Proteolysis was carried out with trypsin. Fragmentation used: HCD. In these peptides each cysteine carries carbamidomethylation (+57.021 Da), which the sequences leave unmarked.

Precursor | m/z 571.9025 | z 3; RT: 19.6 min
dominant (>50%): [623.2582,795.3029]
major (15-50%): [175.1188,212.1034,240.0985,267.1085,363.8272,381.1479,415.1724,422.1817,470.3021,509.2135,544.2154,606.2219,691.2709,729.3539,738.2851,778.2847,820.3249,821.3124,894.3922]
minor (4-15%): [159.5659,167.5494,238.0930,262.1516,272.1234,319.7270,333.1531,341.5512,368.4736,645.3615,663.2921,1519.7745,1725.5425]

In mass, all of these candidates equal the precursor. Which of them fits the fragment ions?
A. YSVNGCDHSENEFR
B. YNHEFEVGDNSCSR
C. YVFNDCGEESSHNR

B. Totals of matched b and y ions: 1 for A, 10 for B and 1 for C.

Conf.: 0.99
Assigned peaks:
175.1188	y1 +R
262.1516	y2 +S
422.1817	y3 +C
509.2135	y4 +S
623.2582	y5 +N
738.2851	y6 +D
795.3029	y7 +G
415.1724	b3 +YNH
544.2154	b4 +E
820.3249	b6 +FE
778.2847	y7-NH3
267.1085	int HE
272.1234	int VGD